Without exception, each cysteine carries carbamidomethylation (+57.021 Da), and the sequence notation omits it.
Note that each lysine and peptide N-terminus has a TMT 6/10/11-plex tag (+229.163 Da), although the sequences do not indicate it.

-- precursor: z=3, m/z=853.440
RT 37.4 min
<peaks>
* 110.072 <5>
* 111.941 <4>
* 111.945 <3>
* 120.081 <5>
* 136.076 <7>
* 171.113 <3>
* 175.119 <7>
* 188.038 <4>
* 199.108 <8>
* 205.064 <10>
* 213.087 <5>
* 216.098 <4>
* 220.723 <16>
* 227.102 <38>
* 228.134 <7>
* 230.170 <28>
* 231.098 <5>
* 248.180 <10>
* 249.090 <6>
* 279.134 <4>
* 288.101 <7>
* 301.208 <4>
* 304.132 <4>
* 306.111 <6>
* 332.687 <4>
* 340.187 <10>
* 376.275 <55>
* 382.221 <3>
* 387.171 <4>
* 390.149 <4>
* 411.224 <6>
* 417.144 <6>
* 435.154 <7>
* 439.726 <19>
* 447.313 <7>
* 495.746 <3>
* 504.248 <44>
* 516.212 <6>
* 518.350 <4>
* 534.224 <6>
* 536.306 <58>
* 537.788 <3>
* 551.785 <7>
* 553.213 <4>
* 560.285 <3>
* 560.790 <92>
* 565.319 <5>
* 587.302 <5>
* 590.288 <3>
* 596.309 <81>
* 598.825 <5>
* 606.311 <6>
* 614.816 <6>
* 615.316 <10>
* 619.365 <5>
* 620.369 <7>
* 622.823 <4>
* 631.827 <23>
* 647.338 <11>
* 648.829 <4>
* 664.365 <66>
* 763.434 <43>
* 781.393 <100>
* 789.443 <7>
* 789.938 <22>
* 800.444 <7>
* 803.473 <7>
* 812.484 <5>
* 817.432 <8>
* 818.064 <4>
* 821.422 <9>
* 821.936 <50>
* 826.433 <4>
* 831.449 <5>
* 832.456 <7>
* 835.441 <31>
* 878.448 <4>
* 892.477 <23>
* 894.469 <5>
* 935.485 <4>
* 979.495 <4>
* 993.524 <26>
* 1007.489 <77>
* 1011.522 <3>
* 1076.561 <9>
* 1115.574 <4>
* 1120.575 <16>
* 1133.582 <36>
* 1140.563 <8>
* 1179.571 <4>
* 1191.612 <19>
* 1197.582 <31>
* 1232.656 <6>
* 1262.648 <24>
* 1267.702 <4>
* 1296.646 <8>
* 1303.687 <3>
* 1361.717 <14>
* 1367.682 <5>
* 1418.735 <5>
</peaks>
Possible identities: {"ATYTDPELAAVGM[+15.9949]TEVQCK": 0.90}
Monoisotopic mass: 2557.2810 Da; Intensity explained: 58%; Precursor neutral mass: 2557.298 Da; Stretches of unproven order: T2-Y3, T4-D5
Assignments: 781.393 b5 | 1007.489 b7 | 664.365 y3 | 536.306 y2 | 376.275 y1 | 763.434 y4 | 227.102 internal PE | 1133.582 y8-CH4SO | 1197.582 y8 | 230.170 intact tag | 993.524 y6 | 1262.648 b10 | 892.477 y5 | 1191.612 b9 | 1120.575 b8 | 1361.717 b11 | 647.338 y3-NH3 | 340.187 internal PEL | 205.064 internal GM[+15.9949] | 1076.561 y7-CH4SO | 1296.646 y9 | 199.108 internal PE-CO | 1140.563 y7 | 136.076 imm(Y) | 435.154 internal GM[+15.9949]TE | 288.101 internal GM[+15.9949]T-H2O | 228.134 internal VQ | 1232.656 y9-CH4SO | 411.224 internal PELA | 249.090 internal M[+15.9949]T | 306.111 internal GM[+15.9949]T | 231.098 internal TE | 213.087 internal DP | 565.319 b3 | 1418.735 b12 | 1367.682 y10 | 304.132 internal VGM[+15.9949] | 979.495 a7 | 301.208 b1 | 878.448 b6 | 1179.571 y8-H2O | 648.829 y9^2 | 332.687 y3^2 | 382.221 y4^2 | 171.113 internal AV | 590.288 y8-H2O^2 | 1303.687 y10-CH4SO

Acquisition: The origin of the sample is Oceanidesulfovibrio marinus. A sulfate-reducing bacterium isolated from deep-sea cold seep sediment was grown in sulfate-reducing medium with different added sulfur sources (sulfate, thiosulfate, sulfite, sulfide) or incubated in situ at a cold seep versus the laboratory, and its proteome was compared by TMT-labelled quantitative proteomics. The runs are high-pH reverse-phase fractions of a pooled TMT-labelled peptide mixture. The proteins were cleaved with trypsin. For these measurements the instrument was Q Exactive Plus and fragmentation was done by HCD.